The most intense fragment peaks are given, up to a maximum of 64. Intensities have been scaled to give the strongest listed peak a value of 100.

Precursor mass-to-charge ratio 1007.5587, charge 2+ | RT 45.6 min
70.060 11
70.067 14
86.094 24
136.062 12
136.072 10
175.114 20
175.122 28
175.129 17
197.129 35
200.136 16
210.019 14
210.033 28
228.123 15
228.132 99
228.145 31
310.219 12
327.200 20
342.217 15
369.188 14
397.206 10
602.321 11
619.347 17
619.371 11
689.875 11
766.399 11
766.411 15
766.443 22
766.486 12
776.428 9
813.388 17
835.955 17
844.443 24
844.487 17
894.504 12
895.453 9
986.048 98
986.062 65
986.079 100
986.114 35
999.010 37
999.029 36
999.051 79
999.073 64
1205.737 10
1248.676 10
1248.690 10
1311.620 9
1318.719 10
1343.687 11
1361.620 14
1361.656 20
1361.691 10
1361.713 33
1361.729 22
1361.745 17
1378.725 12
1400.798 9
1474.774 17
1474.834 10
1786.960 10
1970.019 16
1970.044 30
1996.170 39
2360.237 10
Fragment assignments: 70.067 -> immonium P, 86.094 -> immonium L/I, 136.072 -> immonium Y, 175.122 -> y1, 200.136 -> a2, 228.132 -> b2, 327.200 -> b3, 342.217 -> y3-NH3, 602.321 -> y5-NH3, 619.347 -> y5, 689.875 -> b12-NH3(2+), 766.411 -> y6, 835.955 -> y14-NH3(2+), 844.443 -> y14(2+), 895.453 -> y7, 999.051 -> precursor-NH3(2+), 1248.690 -> b11, 1361.691 -> y11-NH3, 1378.725 -> y11, 1474.774 -> y12-NH3, 1474.834 -> b13-H2O, 1786.960 -> y15
Peptide candidates:
* [Carbamyl]-AIVPVLPTREEFPYAIR 30%

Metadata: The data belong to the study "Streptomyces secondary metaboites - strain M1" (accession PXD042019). The analysed material came from Streptomyces globisporus. Mycelium sonicated in ammonium bicarbonate, TCA/acetone precipitation, reduction, alkylation, trypsin/Lys-C digestion; microflow C18 LC (90 min gradient) on TripleTOF 5600, positive ESI, data-dependent acquisition. Conditions of this sample: strain: M1 (rhizosphere isolate); material: mycelium (intracellular proteins); time: 3 days; extract: tryptic/Lys-C peptides of TCA-precipitated protein. Cleavage enzyme: trypsin. Measured on TripleTOF 5600.